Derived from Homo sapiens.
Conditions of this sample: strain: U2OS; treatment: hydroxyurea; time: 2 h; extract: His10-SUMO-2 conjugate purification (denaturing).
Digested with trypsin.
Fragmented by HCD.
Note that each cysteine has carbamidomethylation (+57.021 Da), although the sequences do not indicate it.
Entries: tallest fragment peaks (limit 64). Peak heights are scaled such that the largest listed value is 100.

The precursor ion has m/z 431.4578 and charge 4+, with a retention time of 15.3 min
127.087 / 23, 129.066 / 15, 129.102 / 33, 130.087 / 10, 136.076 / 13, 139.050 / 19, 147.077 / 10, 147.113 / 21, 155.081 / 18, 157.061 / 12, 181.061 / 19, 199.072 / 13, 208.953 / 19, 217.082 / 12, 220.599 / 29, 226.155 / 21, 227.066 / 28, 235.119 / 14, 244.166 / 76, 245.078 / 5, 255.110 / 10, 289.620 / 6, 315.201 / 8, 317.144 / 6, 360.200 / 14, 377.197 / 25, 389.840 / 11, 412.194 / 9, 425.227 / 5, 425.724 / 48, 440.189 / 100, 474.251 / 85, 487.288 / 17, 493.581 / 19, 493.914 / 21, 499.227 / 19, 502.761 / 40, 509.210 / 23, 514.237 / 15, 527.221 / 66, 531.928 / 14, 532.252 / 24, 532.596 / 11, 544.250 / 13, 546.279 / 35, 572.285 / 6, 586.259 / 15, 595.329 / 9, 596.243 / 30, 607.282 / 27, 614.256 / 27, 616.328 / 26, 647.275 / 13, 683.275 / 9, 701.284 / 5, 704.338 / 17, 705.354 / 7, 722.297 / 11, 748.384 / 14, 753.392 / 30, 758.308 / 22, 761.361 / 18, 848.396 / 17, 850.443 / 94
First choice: EDGRSSSGPPHETAAPK
Conf.: confident
Also possible: none in contention
Mods: none
Precursor error: +3.0 ppm
Matched intensity: 69%
Bonds covered: 12 of 16
Protein: Nuclear receptor corepressor 2 (NCOR2, Q9Y618)
Location: 1292-1308
Organism: Homo sapiens
Measured neutral mass: 1721.802 Da
Peaks accounted for: y1+ = 147.113 | y2+ = 244.166 | y3+ = 315.201 | y5+ = 487.288 | y6+ = 616.328 | y7+ = 753.392 | y7++ = 377.197 | y8+ = 850.443 | y8++ = 425.724 | y9++ = 474.251 | y10++ = 502.761 | y11++ = 546.279 | y15+++ = 493.581 | y16+++ = 531.928 | b2+ = 245.078 | y1-H2O+ = 129.102 | y1-NH3+ = 130.087 | y2-H2O+ = 226.155 | b2-H2O+ = 227.066 | b4-H2O+ = 440.189 | b4-H2O++ = 220.599 | b5-H2O+ = 527.221 | b6-H2O+ = 614.256 | b7-H2O+ = 701.284 | b8-H2O+ = 758.308 | a2+ = 217.082 | int. GP-CO = 127.087 | int. GP = 155.081 | int. PH = 235.119 | int. PHETAA = 607.282 | y15+++ 13C = 493.914